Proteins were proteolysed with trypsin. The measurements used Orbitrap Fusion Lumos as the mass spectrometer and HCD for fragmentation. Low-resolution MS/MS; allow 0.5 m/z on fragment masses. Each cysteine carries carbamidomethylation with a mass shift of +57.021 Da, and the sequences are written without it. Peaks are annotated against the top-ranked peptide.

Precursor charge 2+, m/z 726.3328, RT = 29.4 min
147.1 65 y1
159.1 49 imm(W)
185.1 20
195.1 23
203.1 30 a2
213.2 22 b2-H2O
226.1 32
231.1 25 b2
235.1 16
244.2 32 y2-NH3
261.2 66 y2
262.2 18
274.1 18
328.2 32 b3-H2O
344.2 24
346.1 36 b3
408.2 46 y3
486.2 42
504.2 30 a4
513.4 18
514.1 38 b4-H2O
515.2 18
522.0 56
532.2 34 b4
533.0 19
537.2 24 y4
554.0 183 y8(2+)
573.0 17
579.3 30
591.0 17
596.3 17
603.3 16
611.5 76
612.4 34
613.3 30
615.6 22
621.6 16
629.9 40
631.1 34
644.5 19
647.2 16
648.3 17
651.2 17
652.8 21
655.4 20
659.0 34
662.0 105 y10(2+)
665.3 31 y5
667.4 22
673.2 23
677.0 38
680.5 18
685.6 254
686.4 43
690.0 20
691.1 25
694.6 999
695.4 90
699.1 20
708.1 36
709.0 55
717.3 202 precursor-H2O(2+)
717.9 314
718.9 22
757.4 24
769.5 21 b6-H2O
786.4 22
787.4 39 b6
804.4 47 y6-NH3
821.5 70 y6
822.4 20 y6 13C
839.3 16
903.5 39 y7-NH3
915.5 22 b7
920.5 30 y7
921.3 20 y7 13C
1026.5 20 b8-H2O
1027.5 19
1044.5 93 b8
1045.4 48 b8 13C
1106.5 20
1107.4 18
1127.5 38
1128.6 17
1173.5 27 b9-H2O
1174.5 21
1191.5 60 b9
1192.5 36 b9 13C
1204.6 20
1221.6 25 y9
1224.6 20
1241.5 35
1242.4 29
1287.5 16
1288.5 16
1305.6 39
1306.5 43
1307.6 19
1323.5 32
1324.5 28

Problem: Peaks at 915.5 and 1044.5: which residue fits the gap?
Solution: It works out to 129.0, which fits glutamate (E) (residue mass 129.0).

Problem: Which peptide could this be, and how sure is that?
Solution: ETDWVRQEM(+15.99)NK
Conf.: very strong

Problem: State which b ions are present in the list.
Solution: b2, b3, b4, b6, b7, b8 and b9.